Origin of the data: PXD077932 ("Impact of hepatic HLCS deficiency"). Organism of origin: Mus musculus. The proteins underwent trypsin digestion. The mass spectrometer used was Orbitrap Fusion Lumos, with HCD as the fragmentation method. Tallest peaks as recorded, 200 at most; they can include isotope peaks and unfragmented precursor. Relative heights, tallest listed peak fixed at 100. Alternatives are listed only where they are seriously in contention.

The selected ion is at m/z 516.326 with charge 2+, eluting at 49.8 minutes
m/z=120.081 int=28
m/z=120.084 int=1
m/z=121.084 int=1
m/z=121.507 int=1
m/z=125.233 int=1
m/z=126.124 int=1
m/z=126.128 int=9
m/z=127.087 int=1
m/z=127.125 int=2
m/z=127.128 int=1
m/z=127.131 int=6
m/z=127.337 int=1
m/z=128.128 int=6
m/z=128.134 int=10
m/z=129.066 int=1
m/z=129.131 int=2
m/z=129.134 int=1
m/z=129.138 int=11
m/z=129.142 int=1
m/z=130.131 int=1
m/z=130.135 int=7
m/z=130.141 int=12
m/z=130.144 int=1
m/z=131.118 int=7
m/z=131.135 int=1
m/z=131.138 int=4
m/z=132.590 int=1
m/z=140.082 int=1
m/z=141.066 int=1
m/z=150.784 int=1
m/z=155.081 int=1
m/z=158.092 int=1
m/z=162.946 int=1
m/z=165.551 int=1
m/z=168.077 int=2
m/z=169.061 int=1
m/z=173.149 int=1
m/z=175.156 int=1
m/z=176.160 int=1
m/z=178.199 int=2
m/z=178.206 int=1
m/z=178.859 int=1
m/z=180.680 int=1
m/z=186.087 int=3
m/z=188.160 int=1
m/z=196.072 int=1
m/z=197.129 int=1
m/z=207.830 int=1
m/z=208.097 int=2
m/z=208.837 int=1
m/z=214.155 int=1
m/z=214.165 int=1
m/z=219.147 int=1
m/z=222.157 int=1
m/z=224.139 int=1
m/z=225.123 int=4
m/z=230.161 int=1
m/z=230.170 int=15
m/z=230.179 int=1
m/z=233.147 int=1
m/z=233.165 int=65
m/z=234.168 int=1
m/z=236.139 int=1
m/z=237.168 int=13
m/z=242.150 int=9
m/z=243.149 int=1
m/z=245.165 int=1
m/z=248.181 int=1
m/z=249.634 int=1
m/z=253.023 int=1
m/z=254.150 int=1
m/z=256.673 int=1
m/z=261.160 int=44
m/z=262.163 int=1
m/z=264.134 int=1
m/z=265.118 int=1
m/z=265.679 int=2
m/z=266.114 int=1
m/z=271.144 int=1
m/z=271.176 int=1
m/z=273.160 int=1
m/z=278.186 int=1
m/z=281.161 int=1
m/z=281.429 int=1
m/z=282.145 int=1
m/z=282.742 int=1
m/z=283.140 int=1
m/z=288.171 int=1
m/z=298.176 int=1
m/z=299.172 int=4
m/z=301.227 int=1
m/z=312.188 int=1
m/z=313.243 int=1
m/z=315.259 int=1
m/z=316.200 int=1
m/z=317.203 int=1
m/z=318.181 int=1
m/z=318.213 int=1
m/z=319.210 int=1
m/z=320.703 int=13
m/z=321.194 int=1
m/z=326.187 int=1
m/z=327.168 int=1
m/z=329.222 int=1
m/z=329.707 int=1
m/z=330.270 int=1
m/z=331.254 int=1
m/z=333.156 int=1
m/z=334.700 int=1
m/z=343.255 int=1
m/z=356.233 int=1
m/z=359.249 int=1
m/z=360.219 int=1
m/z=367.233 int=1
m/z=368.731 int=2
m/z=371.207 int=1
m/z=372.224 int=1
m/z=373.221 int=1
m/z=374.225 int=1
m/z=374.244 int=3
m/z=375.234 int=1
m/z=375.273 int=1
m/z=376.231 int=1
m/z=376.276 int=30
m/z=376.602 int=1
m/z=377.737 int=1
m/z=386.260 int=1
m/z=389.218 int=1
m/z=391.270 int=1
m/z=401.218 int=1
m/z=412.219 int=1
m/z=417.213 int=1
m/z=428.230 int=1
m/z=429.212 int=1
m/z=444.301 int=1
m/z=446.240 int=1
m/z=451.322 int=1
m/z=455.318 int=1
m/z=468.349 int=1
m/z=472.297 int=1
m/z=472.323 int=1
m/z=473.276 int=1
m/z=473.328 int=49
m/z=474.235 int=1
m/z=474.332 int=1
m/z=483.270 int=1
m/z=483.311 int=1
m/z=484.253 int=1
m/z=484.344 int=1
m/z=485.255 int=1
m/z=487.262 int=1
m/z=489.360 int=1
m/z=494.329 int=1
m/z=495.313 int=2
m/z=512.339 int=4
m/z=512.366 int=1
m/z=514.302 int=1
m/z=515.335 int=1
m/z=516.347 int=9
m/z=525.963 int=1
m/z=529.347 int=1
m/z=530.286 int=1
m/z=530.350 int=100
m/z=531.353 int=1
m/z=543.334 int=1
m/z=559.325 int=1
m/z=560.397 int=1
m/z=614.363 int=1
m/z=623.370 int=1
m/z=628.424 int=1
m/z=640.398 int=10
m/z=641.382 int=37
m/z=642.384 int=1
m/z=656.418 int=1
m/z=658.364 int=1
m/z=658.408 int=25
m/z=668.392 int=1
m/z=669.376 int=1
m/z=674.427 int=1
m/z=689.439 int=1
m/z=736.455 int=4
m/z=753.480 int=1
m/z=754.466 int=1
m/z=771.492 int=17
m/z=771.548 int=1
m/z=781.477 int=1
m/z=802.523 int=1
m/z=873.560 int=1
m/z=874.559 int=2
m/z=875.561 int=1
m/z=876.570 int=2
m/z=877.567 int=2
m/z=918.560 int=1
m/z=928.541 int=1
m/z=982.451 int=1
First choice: LFLQGPK[TMT6plex] [very high]
PTMs: a TMT 6/10/11-plex tag on K7; Chemical formula: C47[13C]4H83N10[15N]O11; Intensity explained: 81%; Bonds covered: 6 of 6; Neutral mass: 1030.637 Da
Peak identities: 376.276 -> y1, 473.328 -> y2, 530.350 -> y3, 658.408 -> y4, 329.707 -> y4^2+, 771.492 -> y5, 918.560 -> y6, 261.160 -> b2, 374.244 -> b3, 559.325 -> b5, 359.249 -> y1-NH3, 455.318 -> y2-H2O, 512.339 -> y3-H2O, 640.398 -> y4-H2O, 641.382 -> y4-NH3, 321.194 -> y4-NH3^2+, 754.466 -> y5-NH3, 377.737 -> y5-NH3^2+, 243.149 -> b2-H2O, 356.233 -> b3-H2O, 233.165 -> a2, 127.087 -> GP-CO internal, 155.081 -> GP internal, 158.092 -> QG-CO internal, 186.087 -> QG internal, 214.155 -> LQ-CO internal, 242.150 -> LQ internal, 283.140 -> QGP internal, 299.172 -> LQG internal, 389.218 -> FLQ internal, 446.240 -> FLQG internal, 120.081 -> immonium F, 230.170 -> cleaved tag, 126.124 -> reporter, 126.128 -> reporter, 127.125 -> reporter, 127.128 -> reporter, 127.131 -> reporter, 128.128 -> reporter, 128.134 -> reporter, 129.131 -> reporter, 129.134 -> reporter, 129.138 -> reporter, 129.142 -> reporter, 130.131 -> reporter, 130.135 -> reporter, 130.141 -> reporter, 130.144 -> reporter, 131.135 -> reporter, 131.138 -> reporter, 121.084 -> immonium F M+1, 234.168 -> a2 M+1, 262.163 -> b2 M+1, 474.332 -> y2 M+1, 531.353 -> y3 M+1, 642.384 -> y4-NH3 M+1